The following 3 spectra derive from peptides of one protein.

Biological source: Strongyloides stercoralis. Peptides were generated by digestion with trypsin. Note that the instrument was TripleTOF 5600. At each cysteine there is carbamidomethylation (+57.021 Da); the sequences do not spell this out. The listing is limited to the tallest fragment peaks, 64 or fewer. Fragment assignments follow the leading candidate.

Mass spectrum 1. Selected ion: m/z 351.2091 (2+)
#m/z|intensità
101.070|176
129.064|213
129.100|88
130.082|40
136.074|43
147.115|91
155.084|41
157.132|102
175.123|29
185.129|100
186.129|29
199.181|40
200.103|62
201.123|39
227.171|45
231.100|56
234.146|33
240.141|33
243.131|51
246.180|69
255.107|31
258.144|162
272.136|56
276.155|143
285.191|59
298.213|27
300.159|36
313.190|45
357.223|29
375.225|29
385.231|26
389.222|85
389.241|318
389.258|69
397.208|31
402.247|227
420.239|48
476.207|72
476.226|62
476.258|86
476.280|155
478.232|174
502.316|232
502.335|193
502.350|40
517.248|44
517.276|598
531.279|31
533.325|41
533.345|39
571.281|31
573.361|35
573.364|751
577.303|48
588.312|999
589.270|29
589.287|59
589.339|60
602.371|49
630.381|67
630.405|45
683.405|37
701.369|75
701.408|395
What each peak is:
147.115,y1 +K
276.155,y2 +E
389.241,y3 +I
502.316,y4 +I
573.361,y5 +A
129.064,b2 +GA
200.103,b3 +A
313.190,b4 +I
258.144,y2-H2O
101.070,a2
285.191,a4
298.213,int AII
Sequence: GAAIIEK
How sure: fairly confident, 90%

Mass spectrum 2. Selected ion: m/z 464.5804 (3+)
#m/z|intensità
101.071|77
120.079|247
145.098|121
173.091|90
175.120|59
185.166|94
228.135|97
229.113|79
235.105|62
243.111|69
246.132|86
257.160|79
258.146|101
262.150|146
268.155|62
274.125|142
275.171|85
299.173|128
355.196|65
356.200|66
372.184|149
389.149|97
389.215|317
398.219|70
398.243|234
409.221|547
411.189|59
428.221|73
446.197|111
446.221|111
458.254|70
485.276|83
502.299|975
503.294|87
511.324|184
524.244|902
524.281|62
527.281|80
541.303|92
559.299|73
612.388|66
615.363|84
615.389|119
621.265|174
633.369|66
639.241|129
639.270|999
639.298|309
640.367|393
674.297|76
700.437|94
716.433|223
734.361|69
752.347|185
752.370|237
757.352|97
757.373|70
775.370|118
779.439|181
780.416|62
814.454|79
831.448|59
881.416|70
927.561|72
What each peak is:
175.120,y1 +R
262.150,y2 +S
409.221,y3 +F
524.244,y4 +D
639.270,y5 +D
752.347,y6 +L
881.416,y7 +E
398.243,b4
511.324,b5 +L
640.367,b6 +E
621.265,y5-H2O
734.361,y6-H2O
185.166,a2
228.135,int VQ
299.173,int QGL
101.071,immonium Q
120.079,immonium F
Sequence: IVQGLELDDFSR
How sure: confident, 99%

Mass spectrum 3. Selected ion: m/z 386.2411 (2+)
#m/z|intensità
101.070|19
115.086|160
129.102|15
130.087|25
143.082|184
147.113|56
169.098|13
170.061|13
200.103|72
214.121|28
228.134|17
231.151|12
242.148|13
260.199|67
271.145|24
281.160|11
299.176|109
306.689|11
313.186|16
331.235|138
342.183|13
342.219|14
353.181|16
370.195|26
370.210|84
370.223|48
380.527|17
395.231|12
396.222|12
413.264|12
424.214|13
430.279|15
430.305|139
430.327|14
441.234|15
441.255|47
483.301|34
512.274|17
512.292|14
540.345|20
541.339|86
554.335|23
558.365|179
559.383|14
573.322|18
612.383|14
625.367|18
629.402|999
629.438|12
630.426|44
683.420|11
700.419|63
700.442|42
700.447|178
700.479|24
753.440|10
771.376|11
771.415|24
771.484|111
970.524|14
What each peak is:
147.113,y1 +K
260.199,y2 +I
331.235,y3 +A
430.305,y4 +V
558.365,y5 +Q
629.402,y6 +A
700.442,y7 +A
143.082,b2 +AA
214.121,b3 +A
342.183,b4 +Q
441.255,b5 +V
512.274,b6 +A
625.367,b7 +I
129.102,y1-H2O
130.087,y1-NH3
541.339,y5-NH3
612.383,y6-NH3
306.689,y6-NH3++
683.420,y7-NH3
424.214,b5-NH3
115.086,a2
200.103,int AQ
228.134,int QV
299.176,int AQV
370.210,int AAQV
Sequence: AAAQVAIK
How sure: confident, 99%

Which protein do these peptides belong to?
Malate dehydrogenase (A0A0K0DVV0).

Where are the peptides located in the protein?
AAAQVAIK (163-170), GAAIIEK (231-237), IVQGLELDDFSR (300-311).

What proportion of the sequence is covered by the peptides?
They account for 27 of the protein's 337 residues (8%).